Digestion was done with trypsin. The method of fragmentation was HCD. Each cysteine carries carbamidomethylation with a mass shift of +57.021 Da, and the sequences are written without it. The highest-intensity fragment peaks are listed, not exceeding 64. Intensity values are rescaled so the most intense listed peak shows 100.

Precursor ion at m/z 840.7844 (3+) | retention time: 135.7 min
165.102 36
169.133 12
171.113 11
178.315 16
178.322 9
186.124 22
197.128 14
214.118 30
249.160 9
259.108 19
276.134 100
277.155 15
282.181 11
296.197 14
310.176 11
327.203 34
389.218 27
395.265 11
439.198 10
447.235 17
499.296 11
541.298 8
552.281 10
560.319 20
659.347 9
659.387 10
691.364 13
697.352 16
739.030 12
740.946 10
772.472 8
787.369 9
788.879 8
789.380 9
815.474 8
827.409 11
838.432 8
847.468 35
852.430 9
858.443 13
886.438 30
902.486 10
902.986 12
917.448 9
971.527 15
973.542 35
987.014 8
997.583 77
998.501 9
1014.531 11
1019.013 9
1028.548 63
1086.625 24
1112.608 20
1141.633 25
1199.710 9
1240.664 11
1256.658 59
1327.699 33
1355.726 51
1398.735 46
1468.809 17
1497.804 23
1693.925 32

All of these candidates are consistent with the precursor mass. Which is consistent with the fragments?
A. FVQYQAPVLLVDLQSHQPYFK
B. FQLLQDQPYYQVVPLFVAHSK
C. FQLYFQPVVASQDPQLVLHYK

It's C: FQLYFQPVVASQDPQLVLHYK. Counting the matched b and y ions gives 0 for A, 4 for B and 18 for C.

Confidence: 0.99
Annotated peaks:
  310.176 y2
  447.235 y3
  560.319 y4
  659.387 y5
  772.472 y6
  997.583 y8
  499.296 y8^2+
  1112.608 y9
  1240.664 y10
  1327.699 y11
  1398.735 y12
  1497.804 y13
  1693.925 y15
  847.468 y15^2+
  276.134 b2
  389.218 b3
  552.281 b4
  827.409 b6
  691.364 y12-NH3^2+
  902.486 y16-H2O^2+
  902.986 y16-NH3^2+
  259.108 b2-NH3
  169.133 internal-PV-CO
  171.113 internal-VA
  197.128 internal-PV
  249.160 internal-LY-CO
  277.155 internal-LY
  296.197 internal-PVV
  439.198 internal-YFQ